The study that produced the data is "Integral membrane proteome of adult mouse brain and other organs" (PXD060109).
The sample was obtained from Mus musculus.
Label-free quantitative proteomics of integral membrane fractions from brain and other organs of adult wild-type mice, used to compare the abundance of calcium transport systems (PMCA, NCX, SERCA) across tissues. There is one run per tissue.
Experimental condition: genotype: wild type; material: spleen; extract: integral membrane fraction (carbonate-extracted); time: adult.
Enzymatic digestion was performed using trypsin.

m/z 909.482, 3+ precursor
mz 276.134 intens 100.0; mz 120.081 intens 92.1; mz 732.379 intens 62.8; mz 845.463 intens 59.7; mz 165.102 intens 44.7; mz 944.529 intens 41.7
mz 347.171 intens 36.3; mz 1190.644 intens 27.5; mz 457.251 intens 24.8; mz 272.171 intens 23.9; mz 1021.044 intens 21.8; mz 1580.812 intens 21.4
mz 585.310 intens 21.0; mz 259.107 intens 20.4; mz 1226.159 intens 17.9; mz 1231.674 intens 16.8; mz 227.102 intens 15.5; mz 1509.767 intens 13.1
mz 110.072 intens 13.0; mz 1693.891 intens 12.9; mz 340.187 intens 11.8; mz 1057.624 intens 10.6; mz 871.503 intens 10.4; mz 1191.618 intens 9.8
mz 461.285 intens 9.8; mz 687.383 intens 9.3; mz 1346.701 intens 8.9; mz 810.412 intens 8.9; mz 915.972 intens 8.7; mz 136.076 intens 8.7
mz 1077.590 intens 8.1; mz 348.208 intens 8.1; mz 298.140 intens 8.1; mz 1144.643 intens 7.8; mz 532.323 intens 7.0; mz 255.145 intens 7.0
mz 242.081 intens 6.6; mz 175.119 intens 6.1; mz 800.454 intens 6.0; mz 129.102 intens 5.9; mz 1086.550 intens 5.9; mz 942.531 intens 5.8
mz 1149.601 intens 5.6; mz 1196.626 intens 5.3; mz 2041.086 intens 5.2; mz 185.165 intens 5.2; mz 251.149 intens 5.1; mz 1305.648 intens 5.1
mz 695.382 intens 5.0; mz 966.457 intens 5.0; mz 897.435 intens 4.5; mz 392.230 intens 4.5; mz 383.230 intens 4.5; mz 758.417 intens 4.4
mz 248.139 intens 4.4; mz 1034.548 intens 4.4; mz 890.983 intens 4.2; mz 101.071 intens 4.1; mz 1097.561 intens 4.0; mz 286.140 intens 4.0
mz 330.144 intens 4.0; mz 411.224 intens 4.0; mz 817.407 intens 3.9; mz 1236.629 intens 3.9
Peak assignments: 175.119 = y1; 272.171 = y2; 457.251 = y4; 585.310 = y5; 732.379 = y6; 845.463 = y7; 944.529 = y8; 1057.624 = y9; 1144.643 = y10; 1231.674 = y11; 1346.701 = y12; 1509.767 = y13; 1580.812 = y14; 1693.891 = y15; 915.972 = y16²⁺; 2041.086 = y18; 1021.044 = y18²⁺; 1077.590 = y19²⁺; 1190.644 = y21²⁺; 1226.159 = y22²⁺; 276.134 = b2; 347.171 = b3; 255.145 = y2-NH3; 259.107 = b2-NH3; 330.144 = b3-NH3; 248.139 = a2; 227.102 = PE internal; 251.149 = LH internal; 298.140 = APE internal; 340.187 = PEI internal; 411.224 = APEI internal; 461.285 = IPLH internal; 532.323 = PLHLA internal; 687.383 = PEIPLH internal; 695.382 = PLHLAY internal; 101.071 = Imm-Q; 110.072 = Imm-H; 120.081 = Imm-F; 136.076 = Imm-Y
Peptide call: FQAPEIPLHLAYDSSLVIFQGQPR
Confidence: firm
Monoisotopic mass: 2725.4228 Da
Bond coverage: 19 of 23
Protein match: Endoglin (Eng, Q63961)
Location: 110-133
Order not fixed by the main ion series: F1-Q2, P4-E5, P7-L8, G21-Q22